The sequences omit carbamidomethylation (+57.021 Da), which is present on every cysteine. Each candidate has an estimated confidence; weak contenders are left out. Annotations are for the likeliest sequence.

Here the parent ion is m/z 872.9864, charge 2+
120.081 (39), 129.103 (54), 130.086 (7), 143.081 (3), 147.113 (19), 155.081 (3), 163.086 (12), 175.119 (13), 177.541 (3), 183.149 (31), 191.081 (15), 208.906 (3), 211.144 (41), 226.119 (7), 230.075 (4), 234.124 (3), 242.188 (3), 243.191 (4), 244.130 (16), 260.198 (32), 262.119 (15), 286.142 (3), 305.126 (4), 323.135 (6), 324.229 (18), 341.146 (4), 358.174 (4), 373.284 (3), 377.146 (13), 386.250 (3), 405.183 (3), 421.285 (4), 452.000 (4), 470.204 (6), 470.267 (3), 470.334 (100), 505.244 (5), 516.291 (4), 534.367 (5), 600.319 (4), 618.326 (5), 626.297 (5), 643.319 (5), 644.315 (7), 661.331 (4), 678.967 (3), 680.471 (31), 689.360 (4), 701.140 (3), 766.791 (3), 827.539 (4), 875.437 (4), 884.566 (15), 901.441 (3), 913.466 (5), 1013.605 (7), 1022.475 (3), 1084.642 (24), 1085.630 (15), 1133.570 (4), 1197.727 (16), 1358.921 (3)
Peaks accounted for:
147.113 y1 +K
260.198 y2 +L
373.284 y3 +L
470.334 y4 +P
680.471 y6 +PL
827.539 y7 +F
884.566 y8 +G
1013.605 y9 +E
1084.642 y10 +A
1197.727 y11 +L
191.081 b1 +(carb)-F
305.126 b2 +N
661.331 b5 +DKL
129.103 y1-H2O
130.086 y1-NH3
242.188 y2-H2O
643.319 b5-H2O
163.086 a1
183.149 internal PL-CO
211.144 internal PL
230.075 internal ND
244.130 internal DK
324.229 internal LPL
358.174 internal NDK
421.285 internal PLPL
534.367 internal PLPLL
120.081 F immonium
Likeliest peptide: (carb)-FNDKLAEGFPLPLLK - 99%
Modified residues: carbamylation on the N-terminus
Calculated monoisotopic mass: 1743.9560 Da
Matched intensity: 74%
Order not shown by the fragments: D3-K4, P10-L11

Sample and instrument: The sample was taken from Homo sapiens. Sample details: material: lung tissue; clinical group: lung squamous cell carcinoma tumor; method: label-free LC-MS/MS, Q Exactive, basic reversed-phase fractionation; fraction: bRPLC fraction 06. The sample was digested using trypsin. Fragmented using HCD.